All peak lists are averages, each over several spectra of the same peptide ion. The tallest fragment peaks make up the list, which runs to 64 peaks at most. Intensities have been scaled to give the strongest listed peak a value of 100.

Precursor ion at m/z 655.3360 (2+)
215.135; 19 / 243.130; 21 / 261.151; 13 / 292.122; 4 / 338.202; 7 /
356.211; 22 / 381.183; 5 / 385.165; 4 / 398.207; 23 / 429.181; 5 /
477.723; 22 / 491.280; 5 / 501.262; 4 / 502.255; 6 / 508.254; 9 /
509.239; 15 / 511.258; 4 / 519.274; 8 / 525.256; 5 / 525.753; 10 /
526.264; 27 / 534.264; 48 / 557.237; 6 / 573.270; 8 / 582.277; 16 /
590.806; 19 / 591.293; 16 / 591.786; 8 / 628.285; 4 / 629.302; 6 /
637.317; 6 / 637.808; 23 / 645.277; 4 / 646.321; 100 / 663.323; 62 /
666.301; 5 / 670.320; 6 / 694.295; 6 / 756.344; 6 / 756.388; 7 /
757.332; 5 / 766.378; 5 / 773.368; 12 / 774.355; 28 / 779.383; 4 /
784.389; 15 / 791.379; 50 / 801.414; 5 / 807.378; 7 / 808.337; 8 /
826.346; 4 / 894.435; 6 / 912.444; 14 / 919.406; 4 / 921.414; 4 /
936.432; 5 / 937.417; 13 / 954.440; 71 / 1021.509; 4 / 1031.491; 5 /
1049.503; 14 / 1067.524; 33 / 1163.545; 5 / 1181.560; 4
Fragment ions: 215.14 [a_2], 243.13 [b_2], 261.15 [y_2], 292.12 [int(YQ)], 338.20 [b_3-H2O], 356.21 [b_3], 381.18 [y_3-NH3], 398.21 [y_3], 429.18 [int(YQH)], 477.72 [y_7^2], 491.28 [a_4], 501.26 [b_4-H2O], 508.25 [y_4-H2O], 509.24 [y_4-NH3], 519.27 [b_4], 525.26 [b_8^2], 525.75 [y_8-NH3^2], 526.26 [y_4], 534.26 [y_8^2], 557.24 [int(YQHQ)], 573.27 [b_9-H2O^2], 582.28 [b_9^2], 590.81 [y_9^2], 646.32 [prec-H2O^2], 663.32 [y_5], 756.39 [a_6], 766.38 [b_6-H2O], 774.36 [y_6-NH3], 784.39 [b_6], 791.38 [y_6], 894.44 [b_7-H2O], 912.44 [b_7], 937.42 [y_7-NH3], 954.44 [y_7], 1021.51 [a_8], 1031.49 [b_8-H2O], 1049.50 [b_8], 1067.52 [y_8], 1163.55 [b_9]
ID: ELLYQHQHNK
Chance of being right: 99%
Modifications: none | Theoretical neutral mass: 1308.6575 Da

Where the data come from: Organism: Zea mays. These are CID spectra.